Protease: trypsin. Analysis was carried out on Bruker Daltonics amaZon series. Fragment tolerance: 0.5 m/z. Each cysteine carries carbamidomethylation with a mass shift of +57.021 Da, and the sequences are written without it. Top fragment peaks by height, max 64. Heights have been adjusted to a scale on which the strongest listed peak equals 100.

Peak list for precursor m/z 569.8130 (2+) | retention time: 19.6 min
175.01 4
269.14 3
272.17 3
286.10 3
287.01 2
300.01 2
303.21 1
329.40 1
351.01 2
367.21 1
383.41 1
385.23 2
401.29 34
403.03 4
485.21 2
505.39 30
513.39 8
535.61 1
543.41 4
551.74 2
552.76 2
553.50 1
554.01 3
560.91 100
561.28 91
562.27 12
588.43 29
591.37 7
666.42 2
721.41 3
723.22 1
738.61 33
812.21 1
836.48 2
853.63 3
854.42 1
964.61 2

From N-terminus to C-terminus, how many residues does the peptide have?
A total of 9 residues.

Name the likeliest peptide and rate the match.
1. ERDPKPIQR: high, 99%

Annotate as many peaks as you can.
175.01: y1
513.39: y4
738.61: y6
853.63: y7
505.39: y8^2
401.29: b3
964.61: b8
721.41: y6-17
269.14: b2-17
560.91: precursor-18^2

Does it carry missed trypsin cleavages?
Missed after R2; count 1.

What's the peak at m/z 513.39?
The ion observed at m/z 513.39 is y4. It represents the last 4 residues (PIQR), charge 1+.

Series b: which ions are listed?
b3 and b8.

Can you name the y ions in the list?
y1, y4, y6, y7 and y8.